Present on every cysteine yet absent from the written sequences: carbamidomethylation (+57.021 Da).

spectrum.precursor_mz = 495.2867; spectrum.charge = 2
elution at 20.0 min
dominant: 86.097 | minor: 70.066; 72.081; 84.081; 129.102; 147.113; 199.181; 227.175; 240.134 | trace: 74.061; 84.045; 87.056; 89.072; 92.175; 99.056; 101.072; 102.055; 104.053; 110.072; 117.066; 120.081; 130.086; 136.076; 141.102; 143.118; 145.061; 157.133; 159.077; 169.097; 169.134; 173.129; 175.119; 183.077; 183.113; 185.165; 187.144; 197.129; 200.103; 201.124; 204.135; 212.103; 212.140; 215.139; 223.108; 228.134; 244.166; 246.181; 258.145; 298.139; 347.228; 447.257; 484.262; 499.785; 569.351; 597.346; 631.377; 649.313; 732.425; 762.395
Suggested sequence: GSLTGNLTVK 99%
Molecular formula: C42H76N12O15
Mass error: +3.6 ppm
Cleavages seen: 6 of 9
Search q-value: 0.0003
Protein: Succinyl-diaminopimelate desuccinylase (dapE, B6EJS8)
Position in protein: 181-190
Peak annotations: 72.081 imm(V) | 74.061 imm(T) | 84.081 imm(K-NH3) | 86.097 imm(L/I) | 87.056 imm(N) | 117.066 a2 | 129.102 y1-H2O | 130.086 y1-NH3 | 145.061 b2 | 147.113 y1 | 159.077 internal-TG | 173.129 internal-SL-CO | 183.113 internal-SL-H2O | 187.144 internal-LT-CO | 197.129 internal-LT-H2O | 201.124 internal-SL | 215.139 internal-LT | 228.134 internal-NL | 240.134 b3-H2O | 246.181 y2 | 258.145 b3 | 347.228 y3 | 631.377 y6 | 732.425 y7

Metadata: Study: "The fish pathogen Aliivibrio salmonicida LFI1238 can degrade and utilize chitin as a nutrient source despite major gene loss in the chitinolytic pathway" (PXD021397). The sample was taken from Aliivibrio salmonicida LFI1238. Proteins were cut into peptides with trypsin. Instrument used: Q Exactive. Fragmentation used: HCD.